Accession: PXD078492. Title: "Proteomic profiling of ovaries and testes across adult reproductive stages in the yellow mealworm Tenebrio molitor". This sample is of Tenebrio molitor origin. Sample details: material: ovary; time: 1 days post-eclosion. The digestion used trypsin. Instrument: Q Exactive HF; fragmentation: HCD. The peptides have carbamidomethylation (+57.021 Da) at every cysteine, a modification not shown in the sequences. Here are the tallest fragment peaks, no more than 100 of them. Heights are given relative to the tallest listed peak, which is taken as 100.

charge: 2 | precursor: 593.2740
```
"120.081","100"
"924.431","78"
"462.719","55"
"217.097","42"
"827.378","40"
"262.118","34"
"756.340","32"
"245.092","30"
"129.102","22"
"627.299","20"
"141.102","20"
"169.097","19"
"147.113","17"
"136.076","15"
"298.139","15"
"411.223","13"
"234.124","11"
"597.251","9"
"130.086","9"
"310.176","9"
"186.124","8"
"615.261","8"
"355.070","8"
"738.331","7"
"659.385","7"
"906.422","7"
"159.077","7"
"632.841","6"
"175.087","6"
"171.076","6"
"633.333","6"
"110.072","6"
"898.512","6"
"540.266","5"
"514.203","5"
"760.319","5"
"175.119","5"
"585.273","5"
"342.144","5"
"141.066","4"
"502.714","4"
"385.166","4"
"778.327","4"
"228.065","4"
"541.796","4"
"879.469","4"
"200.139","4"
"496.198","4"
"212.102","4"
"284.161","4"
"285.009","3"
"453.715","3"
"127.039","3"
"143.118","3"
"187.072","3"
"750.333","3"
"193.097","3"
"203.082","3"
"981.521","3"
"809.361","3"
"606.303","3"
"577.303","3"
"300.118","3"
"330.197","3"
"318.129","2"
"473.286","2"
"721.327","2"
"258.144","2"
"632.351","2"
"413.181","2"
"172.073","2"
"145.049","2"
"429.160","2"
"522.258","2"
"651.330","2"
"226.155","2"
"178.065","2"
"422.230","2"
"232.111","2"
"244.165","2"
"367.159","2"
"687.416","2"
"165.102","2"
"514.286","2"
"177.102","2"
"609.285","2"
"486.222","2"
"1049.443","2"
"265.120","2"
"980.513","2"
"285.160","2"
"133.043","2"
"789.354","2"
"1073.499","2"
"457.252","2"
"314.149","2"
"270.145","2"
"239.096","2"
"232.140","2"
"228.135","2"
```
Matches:
#1 FNPAESETYK: 0.99
Mods: none | Chemical formula: C53H76N12O19 | Theoretical neutral mass: 1184.5350 Da | Mass error: -1.3 ppm | Share of listed intensity explained: 69% | From protein: PDZ domain-containing protein (GEV33_014073, A0A8J6L7F6) | Protein's organism: Tenebrio molitor | Measured neutral mass: 1184.533 Da | Order not fixed by the main ion series: F1-N2
Peaks accounted for: 120.081 [imm F], 129.102 [y1-H2O], 130.086 [y1-NH3], 136.076 [imm Y], 141.102 [internal PA-CO], 147.113 [y1], 169.097 [internal PA], 212.102 [internal NP], 234.124 [a2], 245.092 [b2-NH3], 262.118 [b2], 265.120 [internal TY], 298.139 [internal PAE], 300.118 [internal SET-H2O], 310.176 [y2], 314.149 [y5²⁺], 318.129 [internal SET], 342.144 [b3-NH3], 411.223 [y3], 413.181 [b4-NH3], 453.715 [y8-H2O²⁺], 462.719 [y8²⁺], 522.258 [y4-H2O], 540.266 [y4], 609.285 [y5-H2O], 615.261 [internal PAESET], 627.299 [y5], 738.331 [y6-H2O], 756.340 [y6], 809.361 [y7-H2O], 827.378 [y7], 906.422 [y8-H2O], 924.431 [y8]